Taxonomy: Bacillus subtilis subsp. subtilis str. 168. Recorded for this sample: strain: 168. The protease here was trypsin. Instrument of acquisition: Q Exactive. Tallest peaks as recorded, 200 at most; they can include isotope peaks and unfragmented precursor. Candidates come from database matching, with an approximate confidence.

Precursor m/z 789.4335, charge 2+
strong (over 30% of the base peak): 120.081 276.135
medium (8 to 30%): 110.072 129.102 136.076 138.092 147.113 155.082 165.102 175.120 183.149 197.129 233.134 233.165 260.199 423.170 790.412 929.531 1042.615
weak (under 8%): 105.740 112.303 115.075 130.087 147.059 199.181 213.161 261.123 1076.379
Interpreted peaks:
- 147.113: y1
- 260.199: y2
- 929.531: y8
- 1042.615: y9
- 276.135: b2
- 423.170: b3
- 129.102: y1-H2O
- 130.087: y1-NH3
- 120.081: imm F
Candidate: FQM(+15.99)LIEAQLDLLK
ID confidence: 0.99
Other possibilities: nothing close
Modifications: oxidation on M3
Formula: C72H120N16O21S
Bonds covered: 6 of 12
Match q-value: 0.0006
Source protein: Septum site-determining protein DivIVA (divIVA, P71021)
Position in protein: 132-144